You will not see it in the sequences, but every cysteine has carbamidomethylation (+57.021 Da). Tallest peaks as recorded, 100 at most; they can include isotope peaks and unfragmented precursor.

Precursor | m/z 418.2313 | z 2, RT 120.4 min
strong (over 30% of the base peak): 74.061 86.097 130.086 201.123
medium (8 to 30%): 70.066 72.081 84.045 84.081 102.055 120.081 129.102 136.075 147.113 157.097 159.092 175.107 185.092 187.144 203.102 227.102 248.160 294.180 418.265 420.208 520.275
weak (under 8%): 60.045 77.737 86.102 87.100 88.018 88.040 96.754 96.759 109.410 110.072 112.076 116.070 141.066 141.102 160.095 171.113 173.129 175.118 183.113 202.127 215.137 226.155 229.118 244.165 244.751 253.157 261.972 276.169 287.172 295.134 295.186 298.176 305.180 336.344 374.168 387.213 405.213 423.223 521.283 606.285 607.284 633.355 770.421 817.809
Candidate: TTLPEFK
Assignment confidence: secure
PTMs: none; Chemical formula: C39H62N8O12; Theoretical neutral mass: 834.4487 Da; Share of listed intensity explained: 60%; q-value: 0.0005; Protein: PX domain-containing protein (TRIADDRAFT_57104, B3S0M6); Protein positions: 52-58; Neutral mass: 834.448 Da; Residues whose order the peaks leave open: none
Annotation: 70.066 = imm(P); 74.061 = a1; 84.045 = imm(E-H2O); 84.081 = imm(K-NH3); 86.097 = imm(L/I); 87.100 = imm(L/I) iso1; 102.055 = imm(E); 120.081 = imm(F); 129.102 = y1-H2O; 130.086 = y1-NH3; 147.113 = y1; 175.107 = a2; 185.092 = b2-H2O; 187.144 = int. TL-CO; 203.102 = b2; 215.137 = int. TL; 227.102 = int. PE; 276.169 = y2-H2O; 294.180 = y2; 295.186 = y2 iso1; 298.176 = b3-H2O; 374.168 = int. PEF; 405.213 = y3-H2O; 423.223 = y3; 520.275 = y4; 521.283 = y4 iso1; 633.355 = y5

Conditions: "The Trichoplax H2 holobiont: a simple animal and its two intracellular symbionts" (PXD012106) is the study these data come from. Taxonomy: Trichoplax sp. H2. FASP digestion of pooled Trichoplax (10 or 30 animals), 0.8-3 ug peptide, nanoLC 75 cm C18 column with 460 min gradient, Q Exactive Plus. The sample: material: whole animals. The proteins were cleaved with trypsin. Peptide fragmentation: HCD.